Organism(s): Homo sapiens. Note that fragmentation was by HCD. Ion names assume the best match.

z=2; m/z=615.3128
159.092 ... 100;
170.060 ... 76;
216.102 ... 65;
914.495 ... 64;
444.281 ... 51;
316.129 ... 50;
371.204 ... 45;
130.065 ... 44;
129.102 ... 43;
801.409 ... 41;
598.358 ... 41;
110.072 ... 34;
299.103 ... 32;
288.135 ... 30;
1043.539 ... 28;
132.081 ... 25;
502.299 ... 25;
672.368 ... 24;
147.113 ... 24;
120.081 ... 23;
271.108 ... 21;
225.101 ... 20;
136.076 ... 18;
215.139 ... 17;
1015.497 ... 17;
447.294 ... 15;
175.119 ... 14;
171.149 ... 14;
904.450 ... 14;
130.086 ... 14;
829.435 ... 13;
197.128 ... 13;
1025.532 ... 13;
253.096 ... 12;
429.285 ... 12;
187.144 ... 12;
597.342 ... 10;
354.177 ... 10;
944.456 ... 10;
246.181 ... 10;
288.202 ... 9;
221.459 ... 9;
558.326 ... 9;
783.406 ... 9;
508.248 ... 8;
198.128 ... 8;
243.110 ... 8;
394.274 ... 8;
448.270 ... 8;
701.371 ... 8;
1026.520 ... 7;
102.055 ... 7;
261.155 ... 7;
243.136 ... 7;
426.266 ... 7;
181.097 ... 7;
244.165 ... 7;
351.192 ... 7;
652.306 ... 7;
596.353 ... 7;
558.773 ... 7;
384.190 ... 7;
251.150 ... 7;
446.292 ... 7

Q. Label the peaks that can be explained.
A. 159.09: imm(W) | 914.50: y8 | 444.28: y4 | 316.13: b2 | 129.10: y1-H2O | 801.41: y7 | 288.14: a2 | 1043.54: y9 | 672.37: y6 | 147.11: y1 | 130.09: y1-NH3 | 1025.53: y9-H2O | 246.18: y2 | 558.33: y5 | 783.41: y7-H2O | 1026.52: y9-NH3 | 102.06: imm(E)

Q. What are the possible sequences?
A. WEIENNPTVK (99%)